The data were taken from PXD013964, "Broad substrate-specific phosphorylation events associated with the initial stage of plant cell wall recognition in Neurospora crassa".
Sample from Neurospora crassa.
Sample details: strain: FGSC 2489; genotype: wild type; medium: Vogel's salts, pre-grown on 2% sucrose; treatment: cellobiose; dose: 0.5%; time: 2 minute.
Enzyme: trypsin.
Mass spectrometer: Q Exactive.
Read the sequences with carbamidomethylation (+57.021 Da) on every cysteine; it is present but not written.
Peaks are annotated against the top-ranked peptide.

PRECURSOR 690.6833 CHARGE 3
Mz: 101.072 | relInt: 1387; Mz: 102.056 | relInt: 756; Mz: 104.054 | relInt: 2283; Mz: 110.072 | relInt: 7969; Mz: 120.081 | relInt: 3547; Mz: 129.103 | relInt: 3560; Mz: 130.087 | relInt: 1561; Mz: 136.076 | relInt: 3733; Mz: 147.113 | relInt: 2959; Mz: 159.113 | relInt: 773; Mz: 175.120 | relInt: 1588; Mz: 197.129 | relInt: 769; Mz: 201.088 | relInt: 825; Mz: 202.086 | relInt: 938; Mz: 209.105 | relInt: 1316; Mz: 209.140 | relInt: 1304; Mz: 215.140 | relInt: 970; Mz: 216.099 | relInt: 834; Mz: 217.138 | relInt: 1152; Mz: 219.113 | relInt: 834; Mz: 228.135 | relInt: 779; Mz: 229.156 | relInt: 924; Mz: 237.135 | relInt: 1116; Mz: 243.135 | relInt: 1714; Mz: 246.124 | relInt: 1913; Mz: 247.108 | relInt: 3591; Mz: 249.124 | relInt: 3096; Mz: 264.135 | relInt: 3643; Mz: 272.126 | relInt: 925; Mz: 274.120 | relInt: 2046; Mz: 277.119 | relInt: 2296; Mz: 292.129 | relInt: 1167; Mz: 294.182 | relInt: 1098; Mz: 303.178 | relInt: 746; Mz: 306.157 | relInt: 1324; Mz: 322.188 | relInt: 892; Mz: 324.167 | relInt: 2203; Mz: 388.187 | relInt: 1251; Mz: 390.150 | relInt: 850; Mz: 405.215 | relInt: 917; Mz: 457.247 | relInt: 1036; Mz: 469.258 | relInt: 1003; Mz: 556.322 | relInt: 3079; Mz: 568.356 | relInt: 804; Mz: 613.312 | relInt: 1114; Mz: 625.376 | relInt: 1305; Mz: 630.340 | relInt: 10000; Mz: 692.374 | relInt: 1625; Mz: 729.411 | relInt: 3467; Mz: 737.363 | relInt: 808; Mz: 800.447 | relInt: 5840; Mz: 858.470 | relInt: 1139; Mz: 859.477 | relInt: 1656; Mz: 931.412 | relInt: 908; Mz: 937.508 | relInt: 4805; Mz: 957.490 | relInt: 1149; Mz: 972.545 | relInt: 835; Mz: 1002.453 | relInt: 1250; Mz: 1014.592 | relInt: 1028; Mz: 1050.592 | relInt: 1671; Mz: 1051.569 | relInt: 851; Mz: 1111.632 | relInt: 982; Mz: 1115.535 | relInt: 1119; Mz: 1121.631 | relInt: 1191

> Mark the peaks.
y1	175.12
y3	303.18
y6	630.34
y7	729.41
y8	800.45
y9	937.51
y9^2	469.26
y10	1050.59
y11	1121.63
b2	292.13
b3	405.22
y6-NH3	613.31
b2-H2O	274.12
b3-NH3	388.19
b9-H2O	931.41
b10-H2O	1002.45
b11-H2O	1115.54
a1	101.07
a2	264.14
internal VP	197.13
internal AE	201.09
internal HA	209.11
internal LE-CO	215.14
internal SGA	216.10
internal LE	243.14
internal AAE	272.13
internal ALH	322.19
E immonium	102.06
M immonium	104.05
H immonium	110.07
Y immonium	136.08

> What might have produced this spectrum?
QYLESGAAEALHAVPVMAGR
Confidence: 0.99
Competing matches: -

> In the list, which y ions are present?
y1, y3, y6, y7, y8, y9, y10 and y11.

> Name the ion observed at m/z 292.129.
The peak at m/z 292.129 is assigned to b2, which represents the first 2 residues (QY), charge 1+.